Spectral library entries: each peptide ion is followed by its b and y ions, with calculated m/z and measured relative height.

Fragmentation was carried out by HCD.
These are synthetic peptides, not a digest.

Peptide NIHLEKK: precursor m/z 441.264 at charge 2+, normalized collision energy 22
147.1128	27	y1+
228.1343	27	b2+
275.2078	40	y2+
327.7003	41	y5++
365.1932	21	b3+
384.2423	14	y6++
404.2504	6	y3+
478.2773	13	b4+
517.3344	22	y4+
607.3198	50	b5+
654.3933	100	y5+
735.4148	22	b6+
767.4774	1	y6+

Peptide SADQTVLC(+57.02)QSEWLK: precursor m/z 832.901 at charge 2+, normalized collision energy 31
147.1128	21	y1+
159.0764	27	b2+
260.1969	18	y2+
274.1034	23	b3+
402.1619	13	b4+
446.2762	32	y3+
475.7237	2	y7++
503.2096	16	b5+
532.2657	2	y8++
575.3188	13	y4+
602.2780	15	b6+
662.3508	30	y5+
715.3621	2	b7+
790.4094	19	y6+
875.3928	3	b8+
950.4400	67	y7+
1063.5240	100	y8+
1162.5925	44	y9+
1263.6401	35	y10+
1391.6987	2	y11+
1506.7257	3	y12+

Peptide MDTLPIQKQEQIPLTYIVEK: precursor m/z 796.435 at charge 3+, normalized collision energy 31
147.1128	5	y1+
247.0747	30	b2+
276.1554	6	y2+
348.1224	64	b3+
375.2238	11	y3+
461.2065	8	b4+
481.7815	28	y8++
488.3079	8	y4+
538.3235	2	y9++
558.2592	1	b5+
592.8026	5	b10++
651.3712	7	y5+
656.8319	5	b11++
713.3740	3	b12++
752.4189	18	y6+
794.9509	4	y13++
799.4019	3	b7+
858.9802	4	y14++
865.5029	7	y7+
927.4968	1	b8+
962.5557	100	y8+
964.0486	50	y16++
1020.5906	5	y17++
1055.5554	1	b9+
1056.5741	1	b18++
1071.1145	3	y18++
1075.6398	8	y9+
1128.6279	3	y19++
1184.5980	4	b10+
1203.6984	3	y10+
1312.6566	5	b11+
1332.7410	3	y11+
1425.7406	1	b12+
1460.7996	3	y12+
1588.8945	1	y13+

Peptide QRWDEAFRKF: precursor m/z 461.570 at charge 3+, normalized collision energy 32
166.0863	100	y1+
285.1670	6	b2+
294.1812	13	y2+
299.1790	5	y4++
334.6976	13	y5++
399.2189	3	y6++
450.2823	11	y3+
471.2463	3	b3+
545.2649	5	b8++
549.7720	2	y8++
586.2732	30	b4+
597.3508	41	y4+
609.3123	11	b9++
627.8226	6	y9++
668.3879	29	y5+
715.3158	17	b5+
786.3529	3	b6+
797.4304	8	y6+
912.4574	3	y7+

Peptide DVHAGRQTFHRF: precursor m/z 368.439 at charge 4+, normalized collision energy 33
166.0863	3	y1+
202.7764	1	y4+++
215.1026	4	b2+
230.1268	14	y3++
279.1452	1	y6+++
303.6610	9	y4++
318.6642	2	b6++
322.1874	21	y2+
338.1702	1	b9+++
350.1860	4	y8+++
352.1616	6	b3+
354.1848	2	y5++
373.8651	26	y9+++
382.6935	5	b7++
418.2141	1	y6++
419.5514	100	y10+++
433.2174	4	b8++
452.5742	1	y11+++
459.2463	43	y3+
496.2647	4	y7++
524.7754	28	y8++
560.2939	76	y9++
606.3147	8	y4+
628.8234	2	y10++
636.3212	1	b6+
707.3624	4	y5+
764.3798	1	b7+
835.4210	2	y6+

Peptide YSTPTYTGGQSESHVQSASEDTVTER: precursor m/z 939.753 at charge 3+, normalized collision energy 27
175.1190	8	y1+
251.1026	4	b2+
605.3253	16	y5+
720.3522	4	y6+
773.3606	5	y14++
849.3948	3	y7+
881.3979	10	y16++
936.4269	15	y8+
973.9379	20	y18++
1002.4487	65	y19++
1007.4640	8	y9+
1052.9725	81	y20++
1094.4960	16	y10+
1134.5042	49	y21++
1185.0281	22	y22++
1222.5546	25	y11+
1233.5544	100	y23++
1284.0782	10	y24++
1321.6230	11	y12+
1327.5942	8	y25++
1458.6819	4	y13+

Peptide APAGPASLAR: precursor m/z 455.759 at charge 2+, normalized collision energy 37
169.0972	49	b2+
175.1190	16	y1+
240.1343	6	b3+
246.1561	3	y2+
297.1557	7	b4+
307.6847	10	y6++
336.1954	2	y7++
359.2401	4	y3+
394.2085	1	b5+
420.2403	13	y9++
446.2722	14	y4+
465.2456	1	b6+
517.3093	15	y5+
614.3621	41	y6+
671.3835	89	y7+
742.4206	100	y8+
839.4734	7	y9+

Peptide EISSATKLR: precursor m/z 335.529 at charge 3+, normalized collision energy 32
175.1190	48	y1+
208.6526	2	y3++
259.1765	20	y4++
288.2030	37	y2+
294.6950	27	y5++
338.2110	36	y6++
381.7271	33	y7++
416.2980	51	y3+
517.3456	100	y4+
588.3828	80	y5+
675.4148	26	y6+
762.4468	9	y7+

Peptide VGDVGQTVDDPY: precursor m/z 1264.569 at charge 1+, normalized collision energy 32
157.0972	9	b2+
272.1241	95	b3+
279.1339	100	y2+
371.1925	30	b4+
394.1609	25	y3+
428.2140	19	b5+
556.2725	26	b6+
657.3203	23	b7+
871.4156	10	b9+
986.4425	8	b10+

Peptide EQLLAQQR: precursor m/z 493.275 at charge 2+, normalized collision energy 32
175.1190	7	y1+
251.6402	1	y4++
258.1085	24	b2+
303.1775	9	y2+
308.1823	1	y5++
364.7243	1	y6++
371.1925	6	b3+
431.2361	26	y3+
484.2766	1	b4+
502.2732	100	y4+
555.3137	1	b5+
615.3573	71	y5+
728.4413	62	y6+
856.4999	1	y7+

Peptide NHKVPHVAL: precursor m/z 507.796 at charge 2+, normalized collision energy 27
132.1019	5	y1+
203.1390	10	y2+
252.1091	65	b2+
302.2074	6	y3+
357.1957	39	b6++
380.2041	11	b3+
406.7299	100	b7++
439.2664	5	y4+
442.2485	64	b8++
450.7743	19	y8++
479.2725	23	b4+
536.3191	29	y5+
635.3875	13	y6+
713.3842	16	b6+
763.4825	37	y7+
812.4526	6	b7+

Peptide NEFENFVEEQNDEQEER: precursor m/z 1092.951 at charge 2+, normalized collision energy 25
175.1190	10	y1+
244.0928	25	b2+
304.1616	13	y2+
391.1612	33	b3+
433.2041	14	y3+
520.2038	15	b4+
561.2627	13	y4+
634.2467	10	b5+
690.3053	12	y5+
776.3315	1	y12++
781.3151	33	b6+
805.3323	16	y6+
833.3530	2	y13++
880.3835	15	b7+
897.8743	1	y14++
919.3752	32	y7+
971.4085	11	y15++
1009.4261	7	b8+
1047.4337	32	y8+
1138.4688	5	b9+
1176.4763	49	y9+
1266.5273	4	b10+
1305.5189	100	y10+
1380.5702	1	b11+
1404.5874	56	y11+
1495.5972	1	b12+
1551.6558	22	y12+
1624.6398	1	b13+
1665.6987	24	y13+
1794.7413	9	y14+
1881.7410	1	b15+
1941.8097	3	y15+

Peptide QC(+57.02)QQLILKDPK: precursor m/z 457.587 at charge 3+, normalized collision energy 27
147.1128	9	y1+
244.1656	100	y2+
289.0965	4	b2+
359.1925	1	y3+
417.1551	3	b3+
477.8028	1	y8++
487.2875	1	y4+
541.8320	1	y9++
545.2137	3	b4+
564.2975	14	b9++
600.3715	5	y5+
621.8474	1	y10++
658.2977	4	b5+
713.4556	3	y6+
771.3818	2	b6+
826.5397	1	y7+
884.4658	2	b7+
954.5983	1	y8+